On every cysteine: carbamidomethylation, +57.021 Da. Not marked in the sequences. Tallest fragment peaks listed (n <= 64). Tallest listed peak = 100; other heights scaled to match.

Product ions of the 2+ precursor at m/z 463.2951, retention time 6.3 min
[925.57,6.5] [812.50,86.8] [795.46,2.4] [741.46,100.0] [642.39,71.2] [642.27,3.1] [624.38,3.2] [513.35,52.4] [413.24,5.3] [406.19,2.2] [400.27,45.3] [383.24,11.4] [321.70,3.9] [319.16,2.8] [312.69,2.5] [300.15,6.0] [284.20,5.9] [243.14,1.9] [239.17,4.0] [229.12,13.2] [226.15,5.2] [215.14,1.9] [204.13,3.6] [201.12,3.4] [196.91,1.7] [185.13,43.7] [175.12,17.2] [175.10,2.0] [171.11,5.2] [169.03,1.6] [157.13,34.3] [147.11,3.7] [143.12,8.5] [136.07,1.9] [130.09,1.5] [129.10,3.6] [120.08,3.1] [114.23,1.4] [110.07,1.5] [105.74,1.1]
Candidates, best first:
1. IAVEIPKR (prob. 99%)
Theoretical neutral mass: 924.5757 Da
Precursor mass error: -0.0 ppm
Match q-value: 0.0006
Labelled peaks: {"y1": 175.12, "y3": 400.27, "y4": 513.35, "y5": 642.39, "y5^2": 321.70, "y6": 741.46, "y7": 812.50, "b2": 185.13, "b3": 284.20, "b4": 413.24, "y3-17": 383.24, "y5-18": 624.38, "a2": 157.13, "internal AV-28": 143.12, "internal AV": 171.11, "internal VE-28": 201.12, "internal EI-28": 215.14, "internal PK": 226.15, "internal VE": 229.12, "internal EI": 243.14, "internal AVE": 300.15}

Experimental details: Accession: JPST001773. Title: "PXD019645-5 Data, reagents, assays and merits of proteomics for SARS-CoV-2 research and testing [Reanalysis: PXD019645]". Protease: trypsin. Spectrometer: Orbitrap Fusion Lumos.